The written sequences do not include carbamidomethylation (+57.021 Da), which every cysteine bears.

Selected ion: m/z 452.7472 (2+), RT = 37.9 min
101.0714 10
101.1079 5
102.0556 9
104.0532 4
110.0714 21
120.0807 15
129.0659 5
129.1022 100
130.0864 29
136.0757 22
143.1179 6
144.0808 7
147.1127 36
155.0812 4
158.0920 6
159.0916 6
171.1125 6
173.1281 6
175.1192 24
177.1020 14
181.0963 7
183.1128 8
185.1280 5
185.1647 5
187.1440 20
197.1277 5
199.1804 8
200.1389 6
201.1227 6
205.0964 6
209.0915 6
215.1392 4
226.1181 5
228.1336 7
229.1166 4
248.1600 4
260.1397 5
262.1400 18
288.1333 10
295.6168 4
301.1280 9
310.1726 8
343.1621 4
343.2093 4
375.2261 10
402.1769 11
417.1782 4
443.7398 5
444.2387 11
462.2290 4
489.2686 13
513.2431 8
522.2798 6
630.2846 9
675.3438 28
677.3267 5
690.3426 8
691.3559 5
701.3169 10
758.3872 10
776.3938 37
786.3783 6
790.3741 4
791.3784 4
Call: KTWNIDK
Confidence: 0.99
Molecular formula: C41H65N11O12; Precursor error: -1.7 ppm; Share of listed intensity explained: 47%; Neutral mass: 903.480 Da
Assignments:
m/z 147.1127: y1 +K
m/z 262.1400: y2 +D
m/z 375.2261: y3 +I
m/z 489.2686: y4 +N
m/z 675.3438: y5 +W
m/z 776.3938: y6 +T
m/z 758.3872: b6
m/z 129.1022: y1-H2O
m/z 130.0864: y1-NH3
m/z 513.2431: b4-NH3
m/z 101.1079: a1
m/z 443.7398: precursor-H2O++
m/z 444.2387: precursor-NH3++
m/z 343.1621: NID internal
m/z 402.1769: TWN internal
m/z 159.0916: W immonium

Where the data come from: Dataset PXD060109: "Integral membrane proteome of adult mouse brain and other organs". The biological source of the sample is Mus musculus. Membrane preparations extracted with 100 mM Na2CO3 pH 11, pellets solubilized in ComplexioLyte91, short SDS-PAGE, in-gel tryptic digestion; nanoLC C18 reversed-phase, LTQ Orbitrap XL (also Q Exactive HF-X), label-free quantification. Conditions of this sample: genotype: wild type; material: intestine; extract: integral membrane fraction (carbonate-extracted); time: adult. Proteins were subjected to digestion with trypsin.